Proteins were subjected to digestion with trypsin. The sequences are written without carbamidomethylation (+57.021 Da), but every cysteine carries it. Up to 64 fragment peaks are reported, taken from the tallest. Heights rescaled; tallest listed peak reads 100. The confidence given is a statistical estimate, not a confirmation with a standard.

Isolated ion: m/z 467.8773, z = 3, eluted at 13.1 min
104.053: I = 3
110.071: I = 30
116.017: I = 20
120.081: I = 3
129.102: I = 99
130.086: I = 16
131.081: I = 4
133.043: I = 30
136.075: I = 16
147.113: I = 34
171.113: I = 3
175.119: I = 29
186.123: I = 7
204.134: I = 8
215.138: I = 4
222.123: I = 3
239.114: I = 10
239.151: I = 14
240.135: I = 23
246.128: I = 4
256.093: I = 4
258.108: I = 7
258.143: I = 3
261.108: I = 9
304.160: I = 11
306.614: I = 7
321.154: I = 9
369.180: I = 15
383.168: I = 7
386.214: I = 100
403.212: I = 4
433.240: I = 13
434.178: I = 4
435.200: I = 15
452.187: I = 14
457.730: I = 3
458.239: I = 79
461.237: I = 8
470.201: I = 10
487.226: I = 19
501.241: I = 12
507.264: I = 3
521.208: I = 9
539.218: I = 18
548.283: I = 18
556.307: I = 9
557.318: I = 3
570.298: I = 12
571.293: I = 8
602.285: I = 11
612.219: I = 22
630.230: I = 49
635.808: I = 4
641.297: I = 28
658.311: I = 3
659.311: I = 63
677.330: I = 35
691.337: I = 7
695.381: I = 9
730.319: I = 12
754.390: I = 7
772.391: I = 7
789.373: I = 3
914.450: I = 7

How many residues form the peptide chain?
13 residues in total.

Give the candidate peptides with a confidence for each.
HTGSSCIGTDPNR
Confidence: confident

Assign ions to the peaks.
386.214 [y3]; 659.311 [y6]; 630.230 [b6]; 133.043 [immonium C(cam)]; 110.071 [immonium H]; 175.119 [y1]; 641.297 [y6-H2O]; 612.219 [b6-H2O]; 452.187 [b5-H2O]; 501.241 [y4]; 602.285 [y5]; 470.201 [b5]; 239.114 [b2]; 321.154 [y6-H2O 2+]; 306.614 [b6-H2O 2+]; 383.168 [b4]; 772.391 [y7]; 754.390 [y7-H2O]